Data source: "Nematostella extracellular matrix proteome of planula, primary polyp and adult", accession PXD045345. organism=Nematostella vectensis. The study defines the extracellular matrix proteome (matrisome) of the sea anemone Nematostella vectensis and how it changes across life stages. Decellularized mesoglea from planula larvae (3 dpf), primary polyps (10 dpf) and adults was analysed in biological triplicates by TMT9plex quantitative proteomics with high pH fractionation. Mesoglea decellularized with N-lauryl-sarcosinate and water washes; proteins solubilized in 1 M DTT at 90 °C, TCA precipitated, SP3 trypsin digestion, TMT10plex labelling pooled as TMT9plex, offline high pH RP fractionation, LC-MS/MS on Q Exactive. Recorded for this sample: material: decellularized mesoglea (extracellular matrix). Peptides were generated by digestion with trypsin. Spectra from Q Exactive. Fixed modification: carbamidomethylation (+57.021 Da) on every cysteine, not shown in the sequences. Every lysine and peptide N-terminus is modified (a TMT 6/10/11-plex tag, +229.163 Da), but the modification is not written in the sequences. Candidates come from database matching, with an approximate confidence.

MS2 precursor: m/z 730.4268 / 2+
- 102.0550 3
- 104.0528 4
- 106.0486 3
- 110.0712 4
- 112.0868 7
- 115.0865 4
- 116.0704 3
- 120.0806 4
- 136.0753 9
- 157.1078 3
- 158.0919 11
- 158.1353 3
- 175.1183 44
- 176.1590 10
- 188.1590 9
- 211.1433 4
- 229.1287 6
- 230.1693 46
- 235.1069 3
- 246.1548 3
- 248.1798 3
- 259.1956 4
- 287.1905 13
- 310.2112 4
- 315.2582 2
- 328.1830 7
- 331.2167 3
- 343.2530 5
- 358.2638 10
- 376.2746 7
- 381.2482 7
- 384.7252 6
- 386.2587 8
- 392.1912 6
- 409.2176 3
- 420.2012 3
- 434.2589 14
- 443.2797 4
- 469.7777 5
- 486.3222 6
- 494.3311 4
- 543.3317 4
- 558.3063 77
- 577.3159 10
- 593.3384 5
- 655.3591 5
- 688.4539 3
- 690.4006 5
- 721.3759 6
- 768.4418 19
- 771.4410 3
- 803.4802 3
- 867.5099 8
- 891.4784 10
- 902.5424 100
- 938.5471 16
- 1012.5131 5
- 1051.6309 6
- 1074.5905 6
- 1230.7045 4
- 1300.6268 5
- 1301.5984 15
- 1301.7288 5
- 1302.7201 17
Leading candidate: GVGDPLVAIYAR
Probability: 99%
Mods: only the fixed ones; Chemical formula: C64[13C]4H111N16[15N]O18; Calculated monoisotopic mass: 1458.8398 Da; Matched intensity: 68%; Cleavages seen: 11 of 11; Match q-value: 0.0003; Order taken from the database: none
Fragment assignments: 175.1183 y1 | 246.1548 y2 | 409.2176 y3 | 593.3384 y5 | 902.5424 y8 | 1074.5905 y10 | 287.1905 b1 | 386.2587 b2 | 443.2797 b3 | 558.3063 b4 | 655.3591 b5 | 768.4418 b6 | 867.5099 b7 | 938.5471 b8 | 1051.6309 b9 | 157.1078 y1-H2O | 158.0919 y1-NH3 | 229.1287 y2-NH3 | 392.1912 y3-NH3 | 259.1956 a1 | 358.2638 a2 | 211.1433 internal PL | 235.1069 internal YA | 310.2112 internal PLV | 381.2482 internal PLVA | 494.3311 internal PLVAI | 112.0868 Imm-R-NH3 | 136.0753 Imm-Y | 230.1693 cleaved tag